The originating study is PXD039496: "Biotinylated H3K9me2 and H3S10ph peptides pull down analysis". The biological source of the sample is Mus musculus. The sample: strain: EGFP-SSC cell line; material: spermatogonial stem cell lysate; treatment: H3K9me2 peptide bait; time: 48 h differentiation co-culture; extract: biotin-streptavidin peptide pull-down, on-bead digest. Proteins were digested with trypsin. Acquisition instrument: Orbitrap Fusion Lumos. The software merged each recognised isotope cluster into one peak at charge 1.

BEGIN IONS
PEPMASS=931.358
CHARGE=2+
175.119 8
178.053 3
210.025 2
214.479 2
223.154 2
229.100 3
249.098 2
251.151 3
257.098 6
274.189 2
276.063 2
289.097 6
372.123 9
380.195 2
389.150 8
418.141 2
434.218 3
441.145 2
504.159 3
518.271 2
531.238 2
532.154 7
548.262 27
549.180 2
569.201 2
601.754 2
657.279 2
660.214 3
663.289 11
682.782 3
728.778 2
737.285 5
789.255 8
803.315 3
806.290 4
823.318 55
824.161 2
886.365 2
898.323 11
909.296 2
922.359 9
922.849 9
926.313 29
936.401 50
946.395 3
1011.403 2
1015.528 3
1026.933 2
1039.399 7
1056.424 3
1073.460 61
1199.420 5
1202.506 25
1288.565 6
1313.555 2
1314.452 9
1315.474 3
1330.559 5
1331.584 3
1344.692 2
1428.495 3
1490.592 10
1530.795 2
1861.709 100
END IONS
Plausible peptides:
1) C[+39.9949]LDC[+57.0215]QEHLC[+57.0215]DNC[+57.0215]VR (likely)
Measured neutral mass: 1860.701 Da
Annotated peaks:
175.12 → y1
223.15 → int(HL-CO)
229.10 → a2
251.15 → int(HL)
257.10 → b2
274.19 → y2
276.06 → int(DC[+57.0215])
289.10 → int(C[+57.0215]Q)
372.12 → b3
380.20 → int(EHL)
389.15 → int(LDC[+57.0215])
418.14 → int(C[+57.0215]QE)
434.22 → y3
504.16 → a4
531.24 → y4-NH3
532.15 → b4
548.26 → y4
601.75 → y9++
657.28 → y10-NH3++
660.21 → b5
663.29 → y5
737.29 → y11-NH3++
789.26 → b6
803.32 → y12++
806.29 → y6-NH3
823.32 → y6
898.32 → a7
922.36 → precursor-H2O++
922.85 → precursor-NH3++
926.31 → b7
936.40 → y7
1011.40 → a8
1039.40 → b8
1073.46 → y8
1199.42 → b9
1202.51 → y9
1314.45 → b10
1330.56 → y10
1428.50 → b11
1490.59 → y11
1861.71 → precursor